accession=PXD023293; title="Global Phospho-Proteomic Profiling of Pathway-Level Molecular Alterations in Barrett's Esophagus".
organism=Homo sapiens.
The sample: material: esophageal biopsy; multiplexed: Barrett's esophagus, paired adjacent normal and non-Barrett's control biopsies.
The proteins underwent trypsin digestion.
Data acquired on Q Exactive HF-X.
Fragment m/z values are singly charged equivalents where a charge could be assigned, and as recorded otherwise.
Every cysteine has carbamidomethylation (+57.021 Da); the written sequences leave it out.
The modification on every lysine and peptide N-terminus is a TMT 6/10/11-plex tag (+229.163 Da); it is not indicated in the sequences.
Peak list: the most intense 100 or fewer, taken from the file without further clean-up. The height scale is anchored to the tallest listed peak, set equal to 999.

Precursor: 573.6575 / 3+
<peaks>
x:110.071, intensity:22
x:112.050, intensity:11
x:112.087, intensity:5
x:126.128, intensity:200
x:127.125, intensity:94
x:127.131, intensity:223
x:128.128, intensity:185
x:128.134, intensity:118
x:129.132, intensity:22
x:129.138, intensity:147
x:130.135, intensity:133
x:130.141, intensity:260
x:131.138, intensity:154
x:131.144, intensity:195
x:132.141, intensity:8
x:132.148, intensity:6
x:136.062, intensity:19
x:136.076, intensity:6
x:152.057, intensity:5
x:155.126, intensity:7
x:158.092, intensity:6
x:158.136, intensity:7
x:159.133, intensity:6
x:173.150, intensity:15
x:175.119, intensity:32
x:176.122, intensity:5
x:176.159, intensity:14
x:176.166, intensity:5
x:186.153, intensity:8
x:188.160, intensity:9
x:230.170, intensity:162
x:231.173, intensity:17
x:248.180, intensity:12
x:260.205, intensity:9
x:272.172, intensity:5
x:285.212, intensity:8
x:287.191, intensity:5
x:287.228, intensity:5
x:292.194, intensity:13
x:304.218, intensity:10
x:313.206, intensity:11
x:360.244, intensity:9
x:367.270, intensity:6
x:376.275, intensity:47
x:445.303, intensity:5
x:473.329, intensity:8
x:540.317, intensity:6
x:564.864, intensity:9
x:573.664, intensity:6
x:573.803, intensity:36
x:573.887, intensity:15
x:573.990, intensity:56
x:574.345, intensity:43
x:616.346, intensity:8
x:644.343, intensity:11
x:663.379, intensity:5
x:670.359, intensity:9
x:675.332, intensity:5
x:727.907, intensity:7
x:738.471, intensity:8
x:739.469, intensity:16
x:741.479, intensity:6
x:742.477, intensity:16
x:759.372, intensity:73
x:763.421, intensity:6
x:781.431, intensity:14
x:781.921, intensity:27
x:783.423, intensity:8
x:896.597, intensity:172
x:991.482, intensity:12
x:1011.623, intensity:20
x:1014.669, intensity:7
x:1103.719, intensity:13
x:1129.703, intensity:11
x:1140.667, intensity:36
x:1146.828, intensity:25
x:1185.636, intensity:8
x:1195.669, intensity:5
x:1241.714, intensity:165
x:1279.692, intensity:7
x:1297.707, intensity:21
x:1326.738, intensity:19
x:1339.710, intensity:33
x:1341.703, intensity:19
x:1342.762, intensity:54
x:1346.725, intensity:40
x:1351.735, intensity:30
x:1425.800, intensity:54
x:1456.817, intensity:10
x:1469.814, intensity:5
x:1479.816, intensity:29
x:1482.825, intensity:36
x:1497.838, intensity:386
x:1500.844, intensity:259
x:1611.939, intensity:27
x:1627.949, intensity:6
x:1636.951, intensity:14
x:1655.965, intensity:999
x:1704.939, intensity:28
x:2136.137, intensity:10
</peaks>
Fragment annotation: 130.141: tag reporter; 127.131: tag reporter; 126.128: tag reporter; 131.144: tag reporter; 128.128: tag reporter; 896.597: y3; 1241.714: y6; 230.170: cleaved tag; 131.138: tag reporter; 129.138: tag reporter; 130.135: tag reporter; 128.134: tag reporter; 127.125: tag reporter; 759.372: b5-CH4SO; 1342.762: y7; 376.275: y1; 1140.667: y5; 129.132: tag reporter; 1011.623: y4; 231.173: cleaved tag iso1; 644.343: b4-CH4SO; 132.141: tag reporter iso1; 1279.692: b7-CH4SO; 132.148: tag reporter iso1; 367.270: y2++; 136.076: imm Y
Peptide: M[Oxidation]TTEDYKK (high, 99%)
Chemical formula: C67[13C]12H130N13[15N]3O23S; Share of listed intensity explained: 48%; Bond coverage: 7 of 7; Source protein: Zinc finger protein 185 (ZNF185, O15231); Position in protein: 136-143; Species: Homo sapiens; Observed mass: 1717.951 Da